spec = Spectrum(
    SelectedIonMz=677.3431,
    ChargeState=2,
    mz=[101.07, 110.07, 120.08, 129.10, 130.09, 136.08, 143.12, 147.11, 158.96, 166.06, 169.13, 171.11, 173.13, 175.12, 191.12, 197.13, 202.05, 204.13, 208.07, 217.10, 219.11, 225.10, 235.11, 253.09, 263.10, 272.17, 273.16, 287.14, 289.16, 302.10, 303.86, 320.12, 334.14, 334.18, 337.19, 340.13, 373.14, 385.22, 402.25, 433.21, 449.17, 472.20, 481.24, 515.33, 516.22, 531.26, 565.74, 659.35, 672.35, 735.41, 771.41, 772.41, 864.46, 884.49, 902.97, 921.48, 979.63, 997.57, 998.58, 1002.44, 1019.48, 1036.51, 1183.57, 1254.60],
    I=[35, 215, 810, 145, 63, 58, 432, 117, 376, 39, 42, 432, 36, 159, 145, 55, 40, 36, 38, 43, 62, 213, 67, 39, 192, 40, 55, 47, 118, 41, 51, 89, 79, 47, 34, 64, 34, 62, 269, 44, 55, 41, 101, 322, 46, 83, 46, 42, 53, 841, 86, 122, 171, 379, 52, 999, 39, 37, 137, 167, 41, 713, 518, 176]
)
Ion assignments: y_1 +R 175.12; y_2 +N 289.16; y_3 +L 402.25; y_4 +I 515.33; y_6 +GY 735.41; y_7 +E 864.46; y_8 +G 921.48; y_9 +D 1036.51; y_10 +F 1183.57; y_11 +A 1254.60; b_2 +VA 171.11; b_4 +FD 433.21; y_3-NH3 385.22; y_9-NH3 1019.48; a_2 143.12; internal-AF-CO 191.12; internal-AF 219.11; internal-FD-CO 235.11; internal-FD 263.10; internal-DGE 302.10; internal-FDG 320.12; internal-AFD 334.14; internal-GYI 334.18; internal-FDGE 449.17; immonium F 120.08; immonium Y 136.08
First choice: VAFDGEGYILNR - 0.99
Monoisotopic mass: 1352.6725 Da
Matched intensity: 68%
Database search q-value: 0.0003
Source protein: Putative digeranylgeranylglycerophospholipid reductase (NVIE_012510, A0A060HFV5)
Residues: 99-110
Protein's organism: Nitrososphaera viennensis
Residues whose order the peaks leave open: G7-Y8

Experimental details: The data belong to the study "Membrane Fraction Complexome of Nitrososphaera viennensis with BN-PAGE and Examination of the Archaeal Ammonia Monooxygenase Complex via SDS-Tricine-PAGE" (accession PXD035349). The biological material was derived from Nitrososphaera viennensis EN76. Experimental condition: strain: EN76; material: membrane fraction; medium: freshwater medium with ammonium chloride and pyruvate; setting: continuous bioreactor culture; extract: n-dodecyl-beta-D-maltoside solubilised membrane proteins, gel bands. Proteins were cut into peptides with trypsin. Recorded on Q Exactive HF. Processing: isotope clusters collapsed and converted to charge 1; other peaks left as measured.